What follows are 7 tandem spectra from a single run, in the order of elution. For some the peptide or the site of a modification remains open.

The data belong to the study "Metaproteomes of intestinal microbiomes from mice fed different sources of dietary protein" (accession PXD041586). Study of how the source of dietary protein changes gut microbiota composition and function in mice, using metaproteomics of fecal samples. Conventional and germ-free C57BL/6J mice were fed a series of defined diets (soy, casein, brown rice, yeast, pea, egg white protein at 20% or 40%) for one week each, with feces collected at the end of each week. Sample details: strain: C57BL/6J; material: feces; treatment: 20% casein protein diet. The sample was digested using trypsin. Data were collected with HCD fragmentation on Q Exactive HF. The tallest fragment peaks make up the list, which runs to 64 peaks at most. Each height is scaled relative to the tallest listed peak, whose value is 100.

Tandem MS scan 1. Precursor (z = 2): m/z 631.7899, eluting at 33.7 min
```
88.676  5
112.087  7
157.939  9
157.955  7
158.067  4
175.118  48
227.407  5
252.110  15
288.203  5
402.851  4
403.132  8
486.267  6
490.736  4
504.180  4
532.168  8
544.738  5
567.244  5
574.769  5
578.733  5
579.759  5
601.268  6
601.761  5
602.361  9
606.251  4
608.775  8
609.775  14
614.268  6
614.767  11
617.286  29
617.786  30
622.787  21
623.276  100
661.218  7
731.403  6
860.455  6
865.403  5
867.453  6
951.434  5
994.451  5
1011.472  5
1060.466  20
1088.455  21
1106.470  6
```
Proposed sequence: NHEEEVNTLR plus a sodium ion in place of a proton (+21.982 Da), site not determined [0.90]
Assignments: y1 at 175.118, y2 at 288.203, y5 at 602.361, y6 at 731.403, y7 at 860.455, y8 at 1011.472, y9^2+ at 574.769, b2 at 252.110, b3 at 403.132, b5 at 661.218, b9 at 1088.455, b9^2+ at 544.738, y4-17 at 486.267, y8-17 at 994.451, a9 at 1060.466, p-18^2+ at 622.787, p-17^2+ at 623.276, imm R-17 at 112.087

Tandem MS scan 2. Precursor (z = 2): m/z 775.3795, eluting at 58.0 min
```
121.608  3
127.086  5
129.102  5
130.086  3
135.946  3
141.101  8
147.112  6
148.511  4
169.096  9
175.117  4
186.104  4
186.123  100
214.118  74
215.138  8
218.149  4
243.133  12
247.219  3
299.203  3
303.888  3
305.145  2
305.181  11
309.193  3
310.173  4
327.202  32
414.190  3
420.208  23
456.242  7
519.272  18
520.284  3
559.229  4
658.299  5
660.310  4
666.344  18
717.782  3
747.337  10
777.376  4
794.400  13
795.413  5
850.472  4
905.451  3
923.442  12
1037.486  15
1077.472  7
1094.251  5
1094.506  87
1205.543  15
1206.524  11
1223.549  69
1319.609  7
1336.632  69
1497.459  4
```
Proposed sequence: NVLEGNEQFVDSAK [0.99]
Assignments: y1 at 147.112, y2 at 218.149, y3 at 305.181, y4 at 420.208, y5 at 519.272, y6 at 666.344, y7 at 794.400, y8 at 923.442, y9 at 1037.486, y10 at 1094.506, y11 at 1223.549, y12 at 1336.632, b2 at 214.118, b3 at 327.202, b4 at 456.242, y1-18 at 129.102, y1-17 at 130.086, y7-17 at 777.376, y10-17 at 1077.472, y11-18 at 1205.543, y11-17 at 1206.524, y12-17 at 1319.609, y12-17^2+ at 660.310, b3-18 at 309.193, b3-17 at 310.173, a2 at 186.123, a3 at 299.203, internal LE-28 at 215.138, internal LE at 243.133

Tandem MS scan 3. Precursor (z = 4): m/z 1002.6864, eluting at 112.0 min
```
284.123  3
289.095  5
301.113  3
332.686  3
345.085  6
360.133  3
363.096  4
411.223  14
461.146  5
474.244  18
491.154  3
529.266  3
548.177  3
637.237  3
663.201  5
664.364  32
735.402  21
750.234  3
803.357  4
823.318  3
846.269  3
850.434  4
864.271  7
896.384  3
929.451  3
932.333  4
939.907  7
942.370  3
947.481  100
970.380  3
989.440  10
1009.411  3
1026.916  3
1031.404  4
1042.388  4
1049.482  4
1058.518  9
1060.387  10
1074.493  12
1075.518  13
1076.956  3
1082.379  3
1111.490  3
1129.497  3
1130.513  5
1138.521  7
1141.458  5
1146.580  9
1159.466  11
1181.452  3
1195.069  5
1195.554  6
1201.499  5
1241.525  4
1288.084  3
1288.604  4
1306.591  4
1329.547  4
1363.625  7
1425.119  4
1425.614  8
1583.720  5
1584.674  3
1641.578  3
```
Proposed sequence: not identified

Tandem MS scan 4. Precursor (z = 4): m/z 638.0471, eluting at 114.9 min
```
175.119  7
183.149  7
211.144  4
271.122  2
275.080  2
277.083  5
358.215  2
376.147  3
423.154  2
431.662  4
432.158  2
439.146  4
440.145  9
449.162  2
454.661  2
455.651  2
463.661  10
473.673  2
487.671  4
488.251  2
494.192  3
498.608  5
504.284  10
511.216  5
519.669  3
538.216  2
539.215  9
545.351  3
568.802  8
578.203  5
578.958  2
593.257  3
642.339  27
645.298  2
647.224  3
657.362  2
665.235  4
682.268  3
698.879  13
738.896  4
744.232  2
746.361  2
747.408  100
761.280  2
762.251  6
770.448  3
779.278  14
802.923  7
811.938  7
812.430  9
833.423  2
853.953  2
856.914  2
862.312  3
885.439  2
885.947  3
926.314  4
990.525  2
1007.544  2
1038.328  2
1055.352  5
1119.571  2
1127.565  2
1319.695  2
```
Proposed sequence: KC(+57.02)C(+57.02)ESNM(+15.99)EPLFEGYIETLRR via the M+1 peak [0.99]
Assignments: y1 at 175.119, y4 at 545.351, y8^2+ at 504.284, y9^2+ at 568.802, y10^2+ at 642.339, y11^2+ at 698.879, y12^2+ at 747.408, y12^3+ at 498.608, y13^2+ at 811.938, y14^2+ at 885.439, b3 at 449.162, b4 at 578.203, b5 at 665.235, b6 at 779.278, b7 at 926.314, b7^2+ at 463.661, b8 at 1055.352, y5-17 at 657.362, y6-17 at 770.448, y8-17 at 990.525, y9-17 at 1119.571, y12-17^2+ at 738.896, y13-18^2+ at 802.923, b2-18 at 271.122, b5-18 at 647.224, b6-17 at 762.251, b7-64 at 862.312, b7-18^2+ at 454.661, b8-17 at 1038.328, b8-17^2+ at 519.669, internal PL-28 at 183.149, internal PL at 211.144, internal M(+15.99)E at 277.083, y14^2+ M+1 at 885.947

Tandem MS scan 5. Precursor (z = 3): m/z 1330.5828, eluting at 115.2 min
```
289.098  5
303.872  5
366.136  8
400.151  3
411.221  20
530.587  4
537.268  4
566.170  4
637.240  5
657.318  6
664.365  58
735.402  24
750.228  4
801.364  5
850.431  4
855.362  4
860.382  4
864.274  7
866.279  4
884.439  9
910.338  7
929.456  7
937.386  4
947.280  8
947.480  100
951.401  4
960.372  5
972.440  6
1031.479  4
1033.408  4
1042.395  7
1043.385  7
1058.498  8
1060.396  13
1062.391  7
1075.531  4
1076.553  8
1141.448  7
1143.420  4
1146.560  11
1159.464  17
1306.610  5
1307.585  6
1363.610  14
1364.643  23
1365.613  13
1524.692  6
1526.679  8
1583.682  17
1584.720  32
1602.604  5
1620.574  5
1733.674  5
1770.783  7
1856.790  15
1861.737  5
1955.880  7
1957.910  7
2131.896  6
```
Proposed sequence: DSC(+57.02)QGDSGGPVVC(+57.02)N(+0.98)GELQGIVSWGYGC(+57.02)ALADNPGVYTK via the M+1 peak [0.90]
Assignments: y3 at 411.221, y6 at 664.365, y18 at 1957.910, b7 at 750.228, b9 at 864.274, b11 at 1060.396, b12 at 1159.464, b16 at 1620.574, b17 at 1733.674, b18 at 1861.737, b11-18 at 1042.395, b11-17 at 1043.385, b12-18 at 1141.448, b16-18 at 1602.604, internal GC(+57.02)A at 289.098

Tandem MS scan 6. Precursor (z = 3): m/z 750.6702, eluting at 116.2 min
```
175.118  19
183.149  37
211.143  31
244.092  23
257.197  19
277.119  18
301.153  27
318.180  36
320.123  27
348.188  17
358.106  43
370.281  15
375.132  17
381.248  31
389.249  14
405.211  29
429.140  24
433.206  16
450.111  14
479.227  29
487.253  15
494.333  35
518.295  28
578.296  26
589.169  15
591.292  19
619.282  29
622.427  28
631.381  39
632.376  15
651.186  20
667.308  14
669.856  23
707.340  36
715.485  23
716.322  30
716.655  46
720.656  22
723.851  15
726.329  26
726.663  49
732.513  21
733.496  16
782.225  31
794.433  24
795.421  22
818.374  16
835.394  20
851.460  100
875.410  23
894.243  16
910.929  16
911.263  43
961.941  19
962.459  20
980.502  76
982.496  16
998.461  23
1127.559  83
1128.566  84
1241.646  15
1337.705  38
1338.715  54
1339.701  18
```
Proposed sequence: C(+57.02)C(+57.02)ESNMEPLFEGYIETLR via the M+2 peak [0.90]
Assignments: y1 at 175.118, y3 at 389.249, y4 at 518.295, y5 at 631.381, y6 at 794.433, y7 at 851.460, y8 at 980.502, y9 at 1127.559, y11 at 1337.705, b3 at 450.111, b5 at 651.186, b6 at 782.225, b7 at 911.263, b7-17 at 894.243, internal NME at 375.132, internal EPLF at 487.253, internal PLFEGY at 707.340, y9 M+1 at 1128.566, y11 M+1 at 1338.715

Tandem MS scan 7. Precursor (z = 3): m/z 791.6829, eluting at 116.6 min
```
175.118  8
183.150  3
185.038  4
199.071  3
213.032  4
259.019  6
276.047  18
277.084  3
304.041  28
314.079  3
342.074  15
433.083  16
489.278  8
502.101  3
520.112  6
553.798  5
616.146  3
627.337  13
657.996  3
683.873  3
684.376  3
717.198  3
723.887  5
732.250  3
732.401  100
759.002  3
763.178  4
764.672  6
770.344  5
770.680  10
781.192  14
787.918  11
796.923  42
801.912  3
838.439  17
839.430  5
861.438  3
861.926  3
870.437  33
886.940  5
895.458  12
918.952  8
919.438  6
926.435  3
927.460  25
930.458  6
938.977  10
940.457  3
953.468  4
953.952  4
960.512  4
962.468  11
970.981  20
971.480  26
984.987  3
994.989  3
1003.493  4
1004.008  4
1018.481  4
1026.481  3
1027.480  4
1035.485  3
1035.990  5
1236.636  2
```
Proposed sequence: C(+39.99)C(+57.02)ESNM(+15.99)EPLFEGYIEALRR [0.90]
Assignments: y1 at 175.118, y8^2+ at 489.278, y9^2+ at 553.798, y10^2+ at 627.337, y11^2+ at 683.873, y12^2+ at 732.401, y13^2+ at 796.923, y14^2+ at 870.437, y15^2+ at 927.460, y16^2+ at 970.981, b2 at 304.041, b3 at 433.083, b4 at 520.112, b6 at 781.192, y10-17 at 1236.636, y12-17^2+ at 723.887, y13-18^2+ at 787.918, y14-64^2+ at 838.439, y14-18^2+ at 861.438, y14-17^2+ at 861.926, y15-64^2+ at 895.458, y15-17^2+ at 918.952, y16-64^2+ at 938.977, y16-17^2+ at 962.468, b4-18 at 502.101, b5-18 at 616.146, b6-64 at 717.198, b6-18 at 763.178, a2 at 276.047, p-64^3+ at 770.344, internal M(+15.99)E at 277.084, y11^2+ M+1 at 684.376, p-64^3+ M+1 at 770.680, y16^2+ M+1 at 971.480